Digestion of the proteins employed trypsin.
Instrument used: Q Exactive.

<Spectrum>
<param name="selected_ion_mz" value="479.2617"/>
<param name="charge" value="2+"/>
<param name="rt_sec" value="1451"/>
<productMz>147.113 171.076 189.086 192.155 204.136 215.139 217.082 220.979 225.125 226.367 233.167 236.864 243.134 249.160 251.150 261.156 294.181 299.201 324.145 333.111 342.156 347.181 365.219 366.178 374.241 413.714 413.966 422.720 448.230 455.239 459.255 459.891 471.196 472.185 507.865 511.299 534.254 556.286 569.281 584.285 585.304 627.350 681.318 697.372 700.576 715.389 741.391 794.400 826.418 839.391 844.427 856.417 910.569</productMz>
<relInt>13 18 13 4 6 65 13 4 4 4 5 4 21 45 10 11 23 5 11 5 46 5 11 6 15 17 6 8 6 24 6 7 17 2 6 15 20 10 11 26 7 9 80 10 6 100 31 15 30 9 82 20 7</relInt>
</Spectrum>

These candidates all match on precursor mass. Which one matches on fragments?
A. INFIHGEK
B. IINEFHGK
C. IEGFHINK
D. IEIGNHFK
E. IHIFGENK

Answer: C (IEGFHINK).

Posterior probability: 99%
Peak labels: {"715.389": "y6", "844.427": "y7", "215.139": "a2", "342.156": "internal GFH", "826.418": "y7-H2O", "584.285": "b5", "455.239": "internal GFHI", "243.134": "b2", "471.196": "internal EGFH", "413.714": "y7-H2O^2+", "511.299": "y4", "374.241": "y3", "147.113": "y1", "261.156": "y2", "556.286": "a5", "251.150": "internal HI", "697.372": "b6", "422.720": "y7^2+", "225.125": "b2-H2O"}